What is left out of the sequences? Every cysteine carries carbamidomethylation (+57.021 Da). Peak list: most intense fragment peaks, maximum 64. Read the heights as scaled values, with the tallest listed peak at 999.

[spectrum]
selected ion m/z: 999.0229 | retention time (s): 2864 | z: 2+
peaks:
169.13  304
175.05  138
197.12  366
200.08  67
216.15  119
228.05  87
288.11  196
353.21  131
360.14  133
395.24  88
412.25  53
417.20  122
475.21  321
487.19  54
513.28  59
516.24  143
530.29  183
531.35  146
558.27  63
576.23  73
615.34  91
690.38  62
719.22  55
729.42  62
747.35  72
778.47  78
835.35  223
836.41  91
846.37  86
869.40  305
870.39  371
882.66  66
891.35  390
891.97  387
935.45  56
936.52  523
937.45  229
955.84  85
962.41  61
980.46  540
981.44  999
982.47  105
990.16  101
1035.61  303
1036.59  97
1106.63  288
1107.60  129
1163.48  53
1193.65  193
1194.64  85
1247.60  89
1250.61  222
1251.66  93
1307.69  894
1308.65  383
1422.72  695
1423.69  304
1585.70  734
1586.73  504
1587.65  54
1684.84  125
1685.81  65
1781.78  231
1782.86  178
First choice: SKPVYDGGSAVTGYVVEIR
Probability correct: 0.99
Other candidates: nothing close
Modifications: none | Elemental formula: C89H141N23O29 | Explained intensity: 63% | Cleavages seen: 18 of 18 | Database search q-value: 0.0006 | Precursor neutral mass: 1996.031 Da | Order not shown by the fragments: none
Assignments:
mz,ion
1307.69,y13
1585.70,y15
1422.72,y14
936.52,y8
1586.73,y15 M+1
891.35,b9
1308.65,y13 M+1
1423.69,y14 M+1
1035.61,y9
1106.63,y10
1781.78,y17
937.45,y8 M+1
835.35,y7
1250.61,y12
288.11,y2
1193.65,y11
1782.86,y17 M+1
516.24,y4
175.05,y1
1107.60,y10 M+1
1684.84,y16
417.20,y3
216.15,b2
990.16,p-H2O^2
1036.59,y9 M+1
1251.66,y12 M+1
836.41,y7 M+1
615.34,y5
395.24,b4-NH3
955.84,y18^2
1194.64,y11 M+1
778.47,y6
747.35,b7
882.66,y17-H2O^2
1685.81,y16 M+1
558.27,b5-NH3
690.38,b6
729.42,b7-H2O
962.41,b10
719.22,a7
412.25,b4

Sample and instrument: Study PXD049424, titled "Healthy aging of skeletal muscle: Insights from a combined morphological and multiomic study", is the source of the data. Sample: Homo sapiens. The digest was prepared with trypsin. Mass spectrometer Orbitrap Fusion Lumos, fragmentation HCD. Expect fragment mass errors of up to 0.5 m/z.